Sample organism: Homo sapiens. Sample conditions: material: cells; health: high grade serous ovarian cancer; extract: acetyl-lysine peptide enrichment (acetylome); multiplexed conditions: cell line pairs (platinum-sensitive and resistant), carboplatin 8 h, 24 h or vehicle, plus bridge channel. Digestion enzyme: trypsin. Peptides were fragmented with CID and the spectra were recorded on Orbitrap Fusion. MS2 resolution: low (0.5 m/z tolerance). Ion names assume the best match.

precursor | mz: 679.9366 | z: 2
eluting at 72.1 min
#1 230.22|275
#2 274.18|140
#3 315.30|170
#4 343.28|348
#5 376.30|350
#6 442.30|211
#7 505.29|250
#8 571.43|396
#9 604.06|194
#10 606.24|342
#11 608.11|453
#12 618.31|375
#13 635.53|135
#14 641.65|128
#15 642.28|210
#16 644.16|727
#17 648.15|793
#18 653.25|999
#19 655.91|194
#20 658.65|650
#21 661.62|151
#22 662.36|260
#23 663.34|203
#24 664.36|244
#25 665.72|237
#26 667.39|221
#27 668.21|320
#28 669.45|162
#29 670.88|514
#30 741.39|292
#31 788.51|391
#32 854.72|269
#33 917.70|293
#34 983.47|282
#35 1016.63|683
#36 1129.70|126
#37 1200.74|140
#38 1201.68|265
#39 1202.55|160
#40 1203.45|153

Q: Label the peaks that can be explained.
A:
1016.63 y6
670.88 precursor-H2O²⁺
571.43 b3
788.51 y4
618.31 y3
376.30 y1
343.28 b1
917.70 y5
741.39 b4
983.47 b6
854.72 b5
505.29 y2
442.30 b2
315.30 a1

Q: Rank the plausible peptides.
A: (+229.16)-IVEK(+42.01)LEK(+229.16)
Estimated confidence: 98%

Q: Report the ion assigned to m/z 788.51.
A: At m/z 788.51 the ion is y4, which denotes the last 4 residues (KLEK), charge 1+.

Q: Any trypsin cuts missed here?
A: No missed sites.